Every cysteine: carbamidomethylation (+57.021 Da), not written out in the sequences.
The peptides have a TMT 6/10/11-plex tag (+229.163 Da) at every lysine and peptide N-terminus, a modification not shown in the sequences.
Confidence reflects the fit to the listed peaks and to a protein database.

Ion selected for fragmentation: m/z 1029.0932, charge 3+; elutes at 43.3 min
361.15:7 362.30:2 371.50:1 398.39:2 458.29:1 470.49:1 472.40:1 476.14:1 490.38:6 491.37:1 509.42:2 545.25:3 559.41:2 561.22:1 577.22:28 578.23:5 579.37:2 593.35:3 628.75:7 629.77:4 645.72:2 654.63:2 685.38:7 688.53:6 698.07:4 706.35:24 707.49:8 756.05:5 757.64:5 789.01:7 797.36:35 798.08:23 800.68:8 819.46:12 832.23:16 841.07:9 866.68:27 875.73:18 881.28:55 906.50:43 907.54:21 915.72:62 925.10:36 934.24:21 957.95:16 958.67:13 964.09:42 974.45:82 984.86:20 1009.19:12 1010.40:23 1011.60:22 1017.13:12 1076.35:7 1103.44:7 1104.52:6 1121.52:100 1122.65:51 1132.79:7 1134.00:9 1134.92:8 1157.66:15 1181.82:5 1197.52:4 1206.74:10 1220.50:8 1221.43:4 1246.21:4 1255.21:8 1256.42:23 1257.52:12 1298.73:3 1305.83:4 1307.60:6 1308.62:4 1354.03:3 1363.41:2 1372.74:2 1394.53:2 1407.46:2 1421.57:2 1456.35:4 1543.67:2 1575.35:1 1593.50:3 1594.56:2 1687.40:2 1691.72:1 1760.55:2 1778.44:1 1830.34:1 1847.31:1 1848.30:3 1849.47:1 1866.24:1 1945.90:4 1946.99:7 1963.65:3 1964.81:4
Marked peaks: [(361.15, "y3 +DAR"), (490.38, "y4 +E"), (577.22, "y5 +S"), (706.35, "y6 +E"), (819.46, "y7 +L"), (906.50, "y8 +S"), (1121.52, "y10 +SQ"), (1220.50, "y11 +V"), (1307.60, "y12 +S"), (698.07, "y13(2+) +S"), (832.23, "y15(2+) +S[+79.9663]T"), (915.72, "y16(2+) +S[+79.9663]"), (685.38, "b3 +YYE"), (1157.66, "b7"), (1691.72, "b11"), (1964.81, "b14 +SSV"), (1134.00, "b17(2+) +SQS"), (1255.21, "b19(2+) +LE"), (1456.35, "b23(2+)"), (866.68, "y16-98(2+)"), (797.36, "b11-98(2+)"), (841.07, "b12-98(2+)"), (934.24, "b14-98(2+)"), (1246.21, "b19-18(2+)"), (362.30, "y3+i"), (491.37, "y4+i"), (578.23, "y5+i"), (707.49, "y6+i"), (907.54, "y8+i"), (1122.65, "y10+i"), (1221.43, "y11+i"), (1308.62, "y12+i")]
Candidates:
- YYEDLDEVS[+79.9663]S[+79.9663]TSSVSQSLESEDAR - 70%
- YYEDLDEVS[+79.9663]ST[+79.9663]SSVSQSLESEDAR - 10%
- YYEDLDEVSS[+79.9663]T[+79.9663]SSVSQSLESEDAR - 10%
- YYEDLDEVSS[+79.9663]TS[+79.9663]SVSQSLESEDAR - 5%
The fragments leave the site open.
Protein match: Nuclear pore complex protein Nup214 (NUP214, P35658)
Location: 977-1000
Organism: Homo sapiens
Measured neutral mass: 3084.258 Da

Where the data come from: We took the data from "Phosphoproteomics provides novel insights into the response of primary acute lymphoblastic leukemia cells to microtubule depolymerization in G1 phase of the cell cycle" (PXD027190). The specimen is from Homo sapiens. The study asks which protein expression and phosphorylation changes follow microtubule depolymerization by vincristine in G1-phase primary acute lymphoblastic leukemia cells. Elutriated G1 cells were treated with vehicle or vincristine for 12 h, with or without palbociclib pretreatment to block death induction, in biological triplicate and measured by TMT-multiplexed phosphoproteomics and total proteomics. Conditions of this sample: strain: ALL-5 primary acute lymphoblastic leukemia cells; material: cells (G1 phase, elutriated); health: acute lymphoblastic leukemia; medium: Iscove's Modified Dulbecco's Medium with supplements; extract: phosphopeptide enriched (TiO2 and Fe-NTA). The protease here was trypsin. Run on Orbitrap Fusion Lumos. Fragment masses are of low resolution, good to about 0.5 m/z.